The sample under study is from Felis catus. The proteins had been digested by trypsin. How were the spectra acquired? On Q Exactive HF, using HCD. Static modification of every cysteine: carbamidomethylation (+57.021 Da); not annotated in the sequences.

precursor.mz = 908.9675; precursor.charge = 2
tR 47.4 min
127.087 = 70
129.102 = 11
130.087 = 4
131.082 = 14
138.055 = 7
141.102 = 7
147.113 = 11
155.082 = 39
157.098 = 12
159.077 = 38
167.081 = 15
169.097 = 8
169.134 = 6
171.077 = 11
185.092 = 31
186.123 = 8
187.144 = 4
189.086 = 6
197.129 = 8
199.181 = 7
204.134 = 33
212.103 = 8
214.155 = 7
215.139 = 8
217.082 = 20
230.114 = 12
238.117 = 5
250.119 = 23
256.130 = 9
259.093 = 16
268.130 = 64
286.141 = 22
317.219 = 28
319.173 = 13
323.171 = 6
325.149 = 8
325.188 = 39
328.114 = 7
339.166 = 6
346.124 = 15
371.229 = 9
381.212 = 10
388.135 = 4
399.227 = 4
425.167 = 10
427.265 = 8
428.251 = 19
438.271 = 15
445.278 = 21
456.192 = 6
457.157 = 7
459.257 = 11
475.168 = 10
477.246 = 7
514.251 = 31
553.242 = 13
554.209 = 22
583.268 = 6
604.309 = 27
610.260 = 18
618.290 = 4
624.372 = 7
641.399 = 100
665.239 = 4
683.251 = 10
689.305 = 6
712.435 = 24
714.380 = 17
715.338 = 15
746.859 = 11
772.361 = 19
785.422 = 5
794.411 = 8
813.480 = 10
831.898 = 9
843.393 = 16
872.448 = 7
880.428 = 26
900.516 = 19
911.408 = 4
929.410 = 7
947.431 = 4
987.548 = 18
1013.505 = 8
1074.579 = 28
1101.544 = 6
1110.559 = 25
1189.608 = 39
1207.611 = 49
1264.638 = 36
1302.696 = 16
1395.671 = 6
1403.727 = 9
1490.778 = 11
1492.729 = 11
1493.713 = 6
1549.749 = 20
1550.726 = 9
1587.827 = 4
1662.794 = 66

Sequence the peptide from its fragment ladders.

The precursor's neutral mass is 1815.920 Da, given m/z 908.9675 and charge 2+.

We read the y series from the C-terminus, starting from water plus a proton (19.018):
y1 147.113: +128.095 = K
y2 204.134: +57.021 = G
y3 317.219: +113.085 = L/I
y4 445.278: +128.059 = Q
y6 641.399: +196.121 = possibly P + V
y7 712.435: +71.036 = A
y8 813.480: +101.045 = T
y9 900.516: +87.036 = S
y10 987.548: +87.032 = S
y11 1074.579: +87.031 = S
y12 1189.608: +115.029 = D
y13 1302.696: +113.088 = L/I
y14 1403.727: +101.031 = T
y15 1490.778: +87.051 = S
y16 1587.827: +97.049 = P
MH+ minus the last y ion: 229.10 = possibly Q + T

The b series goes from the N-terminus, and its starting value is a proton (1.007):
b2 159.077: +158.070 = possibly A + S, or G + T
b3 230.114: +71.037 = A

From these steps alone: {158.070}APSTLDSSSTA{196.121}QLGK. Each L may be isoleucine.

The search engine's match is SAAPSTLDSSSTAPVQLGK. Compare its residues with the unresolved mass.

SA weighs 158.069, for the gap of 158.070.
PV weighs 196.121, for the gap of 196.121.
Whole peptide: calculated 1815.921 Da, measured 1815.920.

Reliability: confident, 99%
Fragment assignments: y6 = 641.399; int(PST-H2O) = 268.130; int(PVQ) = 325.188; y12 = 1189.608; b2 = 159.077; y2 = 204.134; int(PSTLD) = 514.251; y3 = 317.219; y11 = 1074.579; y7 = 712.435; int(PST) = 286.141; y4 = 445.278; y4-NH3 = 428.251; y9 = 900.516; y10 = 987.548; y13 = 1302.696; int(PVQL) = 438.271; a2 = 131.082; b3 = 230.114; y1-H2O = 129.102; y1 = 147.113; y15 = 1490.778; y8 = 813.480; y14 = 1403.727; int(APS) = 256.130; b3-H2O = 212.103; y16^2 = 794.411; y2-H2O = 186.123; y4-H2O = 427.265; y6-NH3 = 624.372; int(APS-H2O) = 238.117; int(PSTL) = 399.227; y1-NH3 = 130.087; y16 = 1587.827